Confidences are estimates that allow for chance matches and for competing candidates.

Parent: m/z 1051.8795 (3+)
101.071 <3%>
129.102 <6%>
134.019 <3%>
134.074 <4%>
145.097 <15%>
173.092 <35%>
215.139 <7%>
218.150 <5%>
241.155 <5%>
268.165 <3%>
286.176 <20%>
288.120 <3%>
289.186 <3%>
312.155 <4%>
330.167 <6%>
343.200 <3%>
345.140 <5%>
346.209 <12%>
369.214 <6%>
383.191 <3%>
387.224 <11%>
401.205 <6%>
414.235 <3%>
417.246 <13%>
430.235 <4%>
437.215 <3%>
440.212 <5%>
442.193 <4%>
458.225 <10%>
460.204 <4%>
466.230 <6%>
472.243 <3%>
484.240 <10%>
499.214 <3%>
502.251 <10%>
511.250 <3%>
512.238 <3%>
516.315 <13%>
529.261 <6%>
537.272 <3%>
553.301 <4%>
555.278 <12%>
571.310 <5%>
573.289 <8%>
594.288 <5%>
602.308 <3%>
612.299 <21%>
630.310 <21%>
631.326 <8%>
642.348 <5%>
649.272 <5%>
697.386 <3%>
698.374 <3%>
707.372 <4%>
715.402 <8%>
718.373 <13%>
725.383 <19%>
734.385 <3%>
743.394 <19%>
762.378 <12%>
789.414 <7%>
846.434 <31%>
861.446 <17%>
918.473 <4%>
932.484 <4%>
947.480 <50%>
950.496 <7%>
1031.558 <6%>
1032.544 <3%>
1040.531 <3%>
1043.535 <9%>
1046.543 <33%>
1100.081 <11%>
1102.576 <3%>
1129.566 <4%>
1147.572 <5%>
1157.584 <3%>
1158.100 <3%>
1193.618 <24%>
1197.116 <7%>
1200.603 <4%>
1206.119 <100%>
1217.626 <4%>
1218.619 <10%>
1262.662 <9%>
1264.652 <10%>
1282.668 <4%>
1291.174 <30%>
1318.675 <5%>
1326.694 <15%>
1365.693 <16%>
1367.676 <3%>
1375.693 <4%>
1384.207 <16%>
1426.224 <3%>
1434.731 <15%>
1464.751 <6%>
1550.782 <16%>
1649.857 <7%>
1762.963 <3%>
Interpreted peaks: y2 at 218.15, y3 at 289.19, y3²⁺ at 145.10, y4 at 346.21, y5 at 417.25, y6 at 516.32, y8 at 718.37, y9 at 789.41, y10 at 846.43, y11 at 947.48, y12 at 1046.54, y13 at 1193.62, y14 at 1264.65, y15 at 1365.69, y17 at 1550.78, y18 at 1649.86, y20²⁺ at 950.50, y22²⁺ at 1043.54, y23²⁺ at 1100.08, y24²⁺ at 1157.58, y25²⁺ at 1206.12, y26²⁺ at 1262.66, y27²⁺ at 1291.17, y28²⁺ at 1326.69, y29²⁺ at 1384.21, y30²⁺ at 1434.73, b2 at 173.09, b3 at 286.18, b4 at 387.22, b5 at 502.25, b6 at 573.29, b7 at 630.31, b8 at 743.39, b25²⁺ at 1218.62, y1-H2O at 129.10, y25-H2O²⁺ at 1197.12, y27-NH3²⁺ at 1282.67, y29-NH3²⁺ at 1375.69, y30-NH3²⁺ at 1426.22, b3-H2O at 268.17, b4-H2O at 369.21, b5-H2O at 484.24, b6-H2O at 555.28, b7-H2O at 612.30, b8-H2O at 725.38, a8 at 715.40, int LT at 215.14, int TDA at 288.12, int LTD-H2O at 312.16, int LTD at 330.17, int TDAG at 345.14, int GLPD at 383.19, int ALTD at 401.21, int IGEH at 437.22, int PDIGE at 512.24, immonium Q at 101.07
Best hit: TALTDAGLPDIGEHLVGQTAFVTGASDVAGAAK (high, 99%)
Modified residues: none; Elemental formula: C137H221N37O48; Theoretical neutral mass: 3152.5990 Da; Precursor mass error: +5.6 ppm; Share of listed intensity explained: 79%; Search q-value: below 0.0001; Precursor neutral mass: 3152.617 Da

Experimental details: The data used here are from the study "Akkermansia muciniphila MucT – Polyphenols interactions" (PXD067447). Sample from Akkermansia muciniphila ATCC BAA-835. Sample conditions: strain: MucT (ATCC BAA-835); material: cells; medium: basal medium; treatment: vehicle control; time: 12 h. The protein sample was treated with trypsin for digestion. Acquisition: HCD on Orbitrap Exploris 480.